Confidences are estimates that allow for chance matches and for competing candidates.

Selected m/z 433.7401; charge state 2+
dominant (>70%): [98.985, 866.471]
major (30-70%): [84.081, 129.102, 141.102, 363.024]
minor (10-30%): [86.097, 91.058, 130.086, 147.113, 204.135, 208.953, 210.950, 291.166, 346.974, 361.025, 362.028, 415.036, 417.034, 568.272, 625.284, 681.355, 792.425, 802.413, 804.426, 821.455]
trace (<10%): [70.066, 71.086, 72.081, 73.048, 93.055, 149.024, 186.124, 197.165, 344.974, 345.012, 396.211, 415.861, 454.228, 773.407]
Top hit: (+57.02)-KLNYSGK - 0.85; else K(+57.02)LNYSGK - 0.05
The fragments leave the site open.
Elemental formula: C38H63N11O12; Theoretical neutral mass: 865.4658 Da; Intensity explained: 44%; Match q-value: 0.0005; Order not fixed by the main ion series: none
Assignments (best match): y1 +K 147.113, y2 +G 204.135, y3 +S 291.166, y4 +Y 454.228, y5 +N 568.272, y6 +L 681.355, b1 +(+57.02)-K 186.124, y1-H2O 129.102, y1-NH3 130.086, parent 866.471, Imm-K-NH3 84.081, Imm-L/I 86.097

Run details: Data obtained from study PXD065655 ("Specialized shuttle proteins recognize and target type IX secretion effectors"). This one is from Flavobacterium johnsoniae. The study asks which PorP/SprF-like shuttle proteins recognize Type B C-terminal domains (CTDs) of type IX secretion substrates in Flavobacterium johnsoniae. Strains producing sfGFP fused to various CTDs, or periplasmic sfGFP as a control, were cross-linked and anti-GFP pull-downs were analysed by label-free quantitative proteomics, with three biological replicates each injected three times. Conditions of this sample: strain: CJ1827 (streptomycin-resistant derivative of ATCC 17061); material: cell lysate; medium: Casitone Yeast Extract (CYE); extract: anti-GFP co-immunoprecipitation after DSSO cross-linking. The peptides come from proteins digested with trypsin. Mass spectrometer: Q Exactive Plus. Where isotope peaks gave a fragment's charge, it was converted to its singly charged m/z.